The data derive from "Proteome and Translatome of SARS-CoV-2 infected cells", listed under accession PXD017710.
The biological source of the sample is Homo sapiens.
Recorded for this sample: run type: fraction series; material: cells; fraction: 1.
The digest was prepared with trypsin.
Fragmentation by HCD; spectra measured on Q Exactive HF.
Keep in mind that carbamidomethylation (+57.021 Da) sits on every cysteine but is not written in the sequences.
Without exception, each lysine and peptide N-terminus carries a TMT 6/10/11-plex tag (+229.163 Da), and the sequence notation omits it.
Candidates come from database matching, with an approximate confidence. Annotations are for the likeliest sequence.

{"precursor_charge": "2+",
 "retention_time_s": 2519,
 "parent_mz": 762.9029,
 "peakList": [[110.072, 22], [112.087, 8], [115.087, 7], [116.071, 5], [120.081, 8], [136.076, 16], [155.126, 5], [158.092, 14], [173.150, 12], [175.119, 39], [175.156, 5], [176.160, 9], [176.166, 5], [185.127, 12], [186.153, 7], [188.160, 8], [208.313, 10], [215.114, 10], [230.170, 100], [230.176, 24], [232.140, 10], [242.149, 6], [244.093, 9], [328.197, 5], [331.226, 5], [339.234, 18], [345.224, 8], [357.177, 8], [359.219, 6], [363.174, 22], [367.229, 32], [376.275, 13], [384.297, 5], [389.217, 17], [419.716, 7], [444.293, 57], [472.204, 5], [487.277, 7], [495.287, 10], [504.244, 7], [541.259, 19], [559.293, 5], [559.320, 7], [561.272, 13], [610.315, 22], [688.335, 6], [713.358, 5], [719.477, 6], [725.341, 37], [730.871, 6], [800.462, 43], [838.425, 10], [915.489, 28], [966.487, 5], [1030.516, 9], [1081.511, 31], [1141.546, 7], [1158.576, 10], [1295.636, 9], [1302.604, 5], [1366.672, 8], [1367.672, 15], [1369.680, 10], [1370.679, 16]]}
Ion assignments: {"imm. H": 110.072, "imm. R-NH3": 112.087, "y1-NH3": 158.092, "y1": 175.119, "y2-NH3": 215.114, "tag ion": 230.170, "y2": 232.140, "int. LQ": 242.149, "int. QD": 244.093, "y3-NH3": 328.197, "a1": 339.234, "y3": 345.224, "int. DLQ": 357.177, "b1": 367.229, "b5(2+)": 419.716, "y4": 444.293, "int. QDDL": 472.204, "b2": 495.287, "b7(2+)": 541.259, "y5": 559.320, "b3": 610.315, "b4": 725.341, "y7": 800.462, "b5": 838.425, "y8": 915.489, "b6": 966.487, "y9": 1030.516, "b7": 1081.511, "y10-NH3": 1141.546, "y10": 1158.576}
Candidates:
#1 HQDDLQDVIGR | 99%
Theoretical neutral mass: 1523.7895 Da; Precursor mass error: +1.1 ppm; Matched intensity: 65%; Bond coverage: 10 of 10; Protein match: Deoxyribonuclease TATDN1 (TATDN1, Q6P1N9); Location: 28-38; Neutral mass: 1523.791 Da; Order taken from the database: none